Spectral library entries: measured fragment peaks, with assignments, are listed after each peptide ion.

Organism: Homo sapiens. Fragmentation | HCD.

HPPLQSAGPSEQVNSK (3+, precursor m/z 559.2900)
peak(110.073, 16) [H immonium]; peak(124.987, 6); peak(127.088, 10) [int GP-CO]; peak(129.053, 21); peak(129.103, 42) [y1-H2O];
peak(133.061, 14); peak(136.077, 11); peak(141.103, 9); peak(143.082, 10); peak(147.114, 9) [y1];
peak(155.082, 7) [int GP]; peak(161.092, 11); peak(175.119, 9); peak(181.061, 9); peak(185.751, 8);
peak(189.087, 15); peak(197.130, 9); peak(207.114, 16); peak(229.514, 8); peak(235.119, 9) [b2];
peak(240.136, 11); peak(244.094, 22); peak(258.144, 10); peak(276.157, 12); peak(295.043, 8);
peak(313.155, 13); peak(321.672, 44) [b6-H2O^2]; peak(330.677, 10) [b6^2]; peak(342.274, 9); peak(348.190, 17) [y3];
peak(357.689, 11) [b7-NH3^2]; peak(370.691, 13); peak(418.893, 12); peak(436.256, 12) [int PPLQ]; peak(442.198, 13) [int PSEQ];
peak(442.749, 12); peak(444.726, 100) [y8^2]; peak(447.260, 15) [y4]; peak(472.280, 36); peak(473.235, 38) [y9^2];
peak(523.280, 16); peak(548.281, 16); peak(573.319, 17) [b5]; peak(575.320, 17) [y5]; peak(583.301, 12);
peak(625.270, 20); peak(625.947, 27); peak(642.339, 44) [b6-H2O]; peak(660.351, 44) [b6]; peak(685.377, 15);
peak(704.355, 34) [y6]; peak(713.373, 19) [b7-H2O]; peak(714.402, 67); peak(731.388, 41) [b7]; peak(788.400, 82) [b8];
peak(791.392, 68) [y7]; peak(888.442, 67) [y8]; peak(917.833, 13); peak(945.464, 94) [y9]
Conf.: probable, 90%

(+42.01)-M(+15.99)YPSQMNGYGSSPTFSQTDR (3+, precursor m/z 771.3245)
peak(119.050, 1); peak(120.081, 4) [F immonium]; peak(136.076, 21) [Y immonium]; peak(141.103, 1); peak(148.043, 4);
peak(162.059, 7) [a1]; peak(169.097, 4); peak(171.113, 3) [int PT-CO]; peak(175.119, 8) [y1]; peak(181.097, 2) [int PT-H2O];
peak(185.092, 1) [int PS]; peak(190.054, 100) [b1]; peak(192.049, 2); peak(199.108, 3) [int PT]; peak(214.083, 1);
peak(240.134, 3); peak(290.113, 1); peak(290.146, 2) [y2]; peak(295.140, 2) [int PSQ-H2O]; peak(313.151, 6) [int PSQ];
peak(325.123, 4) [a2]; peak(353.117, 14) [b2]; peak(391.193, 6) [y3]; peak(444.192, 1) [int PSQM]; peak(476.226, 4) [y8^2];
peak(476.740, 1); peak(519.255, 5) [y4]; peak(558.236, 5) [int PSQMN]; peak(581.209, 1); peak(598.233, 2);
peak(606.284, 18) [y5]; peak(721.300, 1); peak(750.329, 2) [y14-NH3^2]; peak(753.351, 14) [y6]; peak(761.293, 3);
peak(778.317, 5); peak(796.309, 5) [b6]; peak(818.319, 1); peak(835.339, 1); peak(854.393, 7) [y7];
peak(886.357, 1); peak(904.368, 2); peak(933.443, 5) [y8-H2O]; peak(941.391, 1); peak(951.455, 39) [y8];
peak(967.363, 2) [b8]; peak(971.417, 1) [y18-H2O^2]; peak(980.424, 1) [y18^2]; peak(981.421, 4); peak(991.392, 1);
peak(998.414, 1); peak(999.396, 1); peak(1002.857, 1); peak(1038.488, 6) [y9]; peak(1062.460, 2);
peak(1089.482, 1); peak(1125.521, 3) [y10]; peak(1126.510, 2); peak(1182.527, 6) [y11]; peak(1259.432, 1);
peak(1826.820, 1)
Conf.: confident, 99%

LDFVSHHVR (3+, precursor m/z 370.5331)
peak(84.081, 2); peak(85.187, 1); peak(86.097, 100) [L/I immonium]; peak(89.274, 1); peak(91.058, 25);
peak(93.609, 1); peak(103.358, 1); peak(110.072, 10) [H immonium]; peak(111.045, 2); peak(120.081, 24) [F immonium];
peak(129.055, 9); peak(129.102, 2); peak(147.065, 8); peak(167.056, 1); peak(175.119, 9) [y1];
peak(183.113, 10); peak(187.107, 2) [int VS]; peak(197.102, 1) [int SH-CO]; peak(201.123, 9) [a2]; peak(206.127, 2) [y3^2];
peak(217.096, 2); peak(219.149, 15) [int FV-CO]; peak(225.098, 6) [int SH]; peak(229.119, 8) [b2]; peak(235.108, 27) [int DF-CO];
peak(237.135, 1) [int HV]; peak(247.144, 2) [int FV]; peak(263.102, 17) [int DF]; peak(268.977, 2); peak(274.187, 8) [y2];
peak(274.656, 14) [y4^2]; peak(285.010, 30); peak(303.020, 7); peak(318.172, 14) [y5^2]; peak(355.070, 61);
peak(358.703, 2) [y6-H2O^2]; peak(362.163, 2); peak(367.707, 15) [y6^2]; peak(373.079, 5); peak(411.246, 17) [y3];
peak(432.237, 2) [y7-H2O^2]; peak(441.240, 12) [y7^2]; peak(477.875, 1); peak(498.753, 12) [y8^2]; peak(548.307, 9) [y4];
peak(586.260, 2); peak(618.306, 2) [y5-NH3]; peak(635.336, 42) [y5]; peak(645.003, 1); peak(734.403, 12) [y6]
Conf.: confident, 99%

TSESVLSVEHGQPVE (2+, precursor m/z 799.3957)
peak(101.072, 5) [Q immonium]; peak(102.056, 13) [E immonium]; peak(110.072, 15) [H immonium]; peak(133.087, 7); peak(161.093, 15) [a2];
peak(169.134, 65) [int PV-CO]; peak(171.077, 17) [b2-H2O]; peak(175.120, 15); peak(185.166, 5); peak(189.088, 25) [b2];
peak(197.130, 54) [int PV]; peak(199.072, 22); peak(226.120, 15) [int QP]; peak(229.156, 14); peak(247.129, 12) [y2];
peak(259.094, 8); peak(270.145, 5); peak(286.105, 8); peak(298.141, 5); peak(300.121, 23) [b3-H2O];
peak(318.133, 6) [b3]; peak(323.148, 6) [int HGQ]; peak(338.148, 6); peak(339.169, 5); peak(344.183, 100) [y3];
peak(369.143, 7); peak(383.224, 6); peak(387.154, 29) [b4-H2O]; peak(405.163, 8) [b4]; peak(452.191, 8) [int EHGQ];
peak(468.213, 17); peak(486.221, 18) [b5-H2O]; peak(504.238, 6) [b5]; peak(510.235, 5); peak(552.261, 5);
peak(586.335, 5); peak(638.292, 26); peak(640.335, 6); peak(666.319, 7) [y6]; peak(669.831, 17);
peak(676.831, 5); peak(751.377, 26); peak(795.365, 14) [y7]; peak(801.440, 6); peak(834.416, 7);
peak(894.434, 6) [y8]; peak(924.454, 7); peak(947.486, 8); peak(948.472, 17); peak(976.484, 7);
peak(981.471, 38) [y9]; peak(1066.516, 7); peak(1077.517, 5) [y10-NH3]; peak(1094.556, 52) [y10]; peak(1126.515, 6);
peak(1127.543, 7); peak(1143.558, 15); peak(1171.616, 6); peak(1193.612, 15) [y11]; peak(1226.598, 5);
peak(1227.596, 6); peak(1236.592, 5) [b12-H2O]; peak(1254.608, 73) [b12]; peak(1280.641, 19) [y12]
Conf.: confident, 99%

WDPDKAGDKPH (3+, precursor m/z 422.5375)
peak(110.072, 24) [H immonium]; peak(120.081, 5); peak(127.409, 2); peak(129.103, 51); peak(130.066, 39);
peak(132.081, 19); peak(136.077, 3); peak(143.119, 3); peak(147.113, 3); peak(156.077, 23) [y1];
peak(158.061, 53); peak(159.092, 60) [W immonium]; peak(159.154, 3); peak(170.061, 37); peak(185.093, 14) [int DP-CO];
peak(186.990, 3); peak(189.088, 3); peak(191.119, 4) [y3^2]; peak(199.058, 3); peak(199.982, 4);
peak(202.088, 20); peak(209.092, 4); peak(212.806, 3); peak(213.088, 15) [int DP]; peak(214.099, 7);
peak(219.114, 5); peak(226.120, 8); peak(235.121, 18) [y2-H2O]; peak(253.130, 39) [y2]; peak(257.093, 5);
peak(273.089, 6); peak(285.088, 55); peak(285.116, 3); peak(294.624, 4); peak(302.116, 7) [b2];
peak(341.183, 6) [int PDK]; peak(356.506, 4); peak(368.195, 6) [y7-NH3^2]; peak(369.187, 17); peak(372.192, 5) [int DKAG];
peak(373.176, 4); peak(376.708, 17) [y7^2]; peak(381.226, 6) [y3]; peak(400.230, 4); peak(407.531, 4);
peak(412.220, 6) [int PDKA]; peak(416.858, 5) [p-NH3^3]; peak(417.903, 4); peak(434.223, 6) [y8^2]; peak(473.743, 6) [y9-H2O^2];
peak(482.748, 100) [y9^2]; peak(488.750, 27); peak(540.268, 14) [y10^2]; peak(546.263, 17); peak(546.763, 18) [b10-H2O^2];
peak(553.276, 46) [y5]; peak(559.257, 9); peak(576.287, 4); peak(584.264, 7); peak(601.337, 7);
peak(619.319, 7); peak(624.311, 55) [y6]; peak(752.407, 14) [y7]; peak(867.437, 8) [y8]
Conf.: confident, 99%